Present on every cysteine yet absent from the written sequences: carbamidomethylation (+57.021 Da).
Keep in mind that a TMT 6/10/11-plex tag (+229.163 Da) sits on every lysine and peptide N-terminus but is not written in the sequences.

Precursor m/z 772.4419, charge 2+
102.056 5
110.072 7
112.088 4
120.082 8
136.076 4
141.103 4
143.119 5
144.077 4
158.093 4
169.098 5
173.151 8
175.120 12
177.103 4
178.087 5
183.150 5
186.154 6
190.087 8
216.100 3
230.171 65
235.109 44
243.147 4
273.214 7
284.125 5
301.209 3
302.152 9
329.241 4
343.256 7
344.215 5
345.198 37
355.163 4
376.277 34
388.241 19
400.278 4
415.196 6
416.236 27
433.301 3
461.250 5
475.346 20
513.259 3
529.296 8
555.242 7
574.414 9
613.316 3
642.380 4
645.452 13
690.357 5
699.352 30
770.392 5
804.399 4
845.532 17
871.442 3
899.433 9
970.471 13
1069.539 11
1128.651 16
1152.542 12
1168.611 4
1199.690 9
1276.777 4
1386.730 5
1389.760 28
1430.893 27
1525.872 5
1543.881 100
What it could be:
1) DAPADAEAVVK (prob. 0.99)
Modified residues: only the fixed ones; Chemical formula: C62[13C]8H116N14[15N]2O22; Calculated monoisotopic mass: 1542.8659 Da; Mass error: +2.2 ppm; Source protein: Flp pilus assembly ATPase (cpaE2, Q0K4T7); Location: 105-115; Order taken from the database: P3-D5
What each peak is: 376.28 = y1; 475.35 = y2; 574.41 = y3; 645.45 = y4; 845.53 = y6; 1128.65 = y9; 1199.69 = y10; 345.20 = b1; 416.24 = b2; 699.35 = b5; 770.39 = b6; 899.43 = b7; 970.47 = b8; 1069.54 = b9; 1168.61 = b10; 388.24 = a2; 871.44 = a7; 1543.88 = prec; 284.13 = int. PAD; 355.16 = int. APAD; 555.24 = int. PADAEA; 102.06 = Imm-E; 230.17 = cleaved tag

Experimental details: Source organism: Cupriavidus necator H16. The study examines how Cupriavidus necator H16 responds to nitrogen limitation, which induces PHA bioplastic production. Cells were grown 48 h in minimal gluconate medium with full or limited ammonium. They were compared by expression proteomics and by TMT-labelled thermal proteome profiling of intact cells across a heat gradient. The sample: strain: H16; material: cells. Proteolysis was carried out with trypsin. Instrument of acquisition: Q Exactive. Multiply charged fragments may be listed at their singly charged m/z, since the data were charge-deconvoluted.